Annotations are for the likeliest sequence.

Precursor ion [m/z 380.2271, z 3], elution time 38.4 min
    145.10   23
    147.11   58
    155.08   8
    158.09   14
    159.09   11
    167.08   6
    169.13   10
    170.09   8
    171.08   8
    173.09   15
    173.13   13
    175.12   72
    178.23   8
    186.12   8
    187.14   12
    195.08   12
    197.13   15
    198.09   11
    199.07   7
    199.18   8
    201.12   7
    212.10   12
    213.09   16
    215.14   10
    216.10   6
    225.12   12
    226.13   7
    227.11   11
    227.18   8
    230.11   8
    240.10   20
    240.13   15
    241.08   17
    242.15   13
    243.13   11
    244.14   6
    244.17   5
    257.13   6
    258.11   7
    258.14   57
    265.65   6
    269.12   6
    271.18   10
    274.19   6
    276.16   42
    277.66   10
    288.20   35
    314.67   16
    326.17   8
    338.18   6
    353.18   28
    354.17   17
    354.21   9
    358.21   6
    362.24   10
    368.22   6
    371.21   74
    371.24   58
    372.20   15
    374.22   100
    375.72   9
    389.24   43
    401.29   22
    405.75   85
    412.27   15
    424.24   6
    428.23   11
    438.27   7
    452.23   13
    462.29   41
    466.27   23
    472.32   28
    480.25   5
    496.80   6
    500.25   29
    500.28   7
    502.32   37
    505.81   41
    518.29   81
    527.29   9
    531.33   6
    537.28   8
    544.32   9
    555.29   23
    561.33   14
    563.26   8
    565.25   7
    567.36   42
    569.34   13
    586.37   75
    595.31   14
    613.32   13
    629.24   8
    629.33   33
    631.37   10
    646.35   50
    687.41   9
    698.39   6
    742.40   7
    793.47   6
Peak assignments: 175.12 (y1 +R), 274.19 (y2 +V), 371.24 (y3 +P), 186.12 (y3++), 567.36 (y5 +PV), 362.24 (y6++ +R), 405.75 (y7++ +S), 462.29 (y8++ +I), 505.81 (y9++ +S), 216.10 (b2 +QS), 158.09 (y1-NH3), 354.21 (y3-NH3), 793.47 (y7-NH3), 496.80 (y9-H2O++), 198.09 (b2-H2O), 199.07 (b2-NH3), 555.29 (b5-NH3), 277.66 (b5-H2O++), 375.72 (b7-H2O++), 424.24 (b8-H2O++), 374.22 (precursor-H2O+++)
First choice: QSISRPVPVR
Confidence: confident
Other candidates: nothing close
Elemental formula: C49H87N17O14 | Error: -2.1 ppm | Explained intensity: 30% | Cleavages seen: 8 of 9 | Taxon: Mus musculus | Termini: one end was not made by the enzyme | Order not fixed by the main ion series: P6-V7

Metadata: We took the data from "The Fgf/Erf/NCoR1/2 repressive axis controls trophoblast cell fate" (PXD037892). The sample was taken from Mus musculus. Conditions of this sample: strain: TSGFP trophoblast stem cell line; material: trophoblast stem cells; genotype: Tbl1x-3xFlag overexpression; treatment: PD0325901; dose: 3 µM; extract: anti-FLAG co-immunoprecipitation of nuclear extract, on-bead digest; method: Orbitrap Fusion Lumos. enzyme=trypsin. The method of fragmentation was HCD.